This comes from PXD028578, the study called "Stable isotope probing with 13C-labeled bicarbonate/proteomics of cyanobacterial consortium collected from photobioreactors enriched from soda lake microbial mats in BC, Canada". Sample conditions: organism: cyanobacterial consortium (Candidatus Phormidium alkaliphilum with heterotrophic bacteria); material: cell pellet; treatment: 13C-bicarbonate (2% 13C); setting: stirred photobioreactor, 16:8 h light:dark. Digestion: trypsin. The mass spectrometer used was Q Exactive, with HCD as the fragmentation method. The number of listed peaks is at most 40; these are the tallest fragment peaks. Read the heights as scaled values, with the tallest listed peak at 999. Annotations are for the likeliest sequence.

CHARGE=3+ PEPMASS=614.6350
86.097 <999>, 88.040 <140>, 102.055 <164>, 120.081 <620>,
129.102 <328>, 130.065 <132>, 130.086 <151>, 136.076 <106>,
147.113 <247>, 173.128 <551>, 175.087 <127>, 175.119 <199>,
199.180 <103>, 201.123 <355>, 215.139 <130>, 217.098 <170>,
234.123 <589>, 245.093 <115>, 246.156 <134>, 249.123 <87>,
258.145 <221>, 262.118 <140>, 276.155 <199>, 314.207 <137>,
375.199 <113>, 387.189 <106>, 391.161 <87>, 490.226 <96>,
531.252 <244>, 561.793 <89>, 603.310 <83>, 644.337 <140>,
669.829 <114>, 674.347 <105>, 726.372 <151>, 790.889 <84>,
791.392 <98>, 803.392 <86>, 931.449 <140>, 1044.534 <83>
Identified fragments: 147.11: y1 +K, 276.16: y2 +E, 561.79: y9 2+, 726.37: y12 2+ +ITD, 790.89: y13 2+ +E, 262.12: b2 +NF, 391.16: b3 +E, 129.10: y1-H2O, 130.09: y1-NH3, 258.15: y2-H2O, 387.19: y3-H2O, 245.09: b2-NH3, 234.12: a2, 215.14: int(IT), 86.10: immonium L/I, 88.04: immonium D, 102.06: immonium E, 120.08: immonium F, 136.08: immonium Y, 791.39: y13 2+ M+1
Candidate sequences:
- NFEITDAIRDYVEEK, 90%
PTMs: none; Molecular formula: C81H124N20O29; Precursor error: -0.6 ppm; Intensity explained: 60%; Cleavages seen: 5 of 14; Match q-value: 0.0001; Neutral mass: 1840.883 Da; Order not shown by the fragments: N1-F2, I4-D6, A7-E13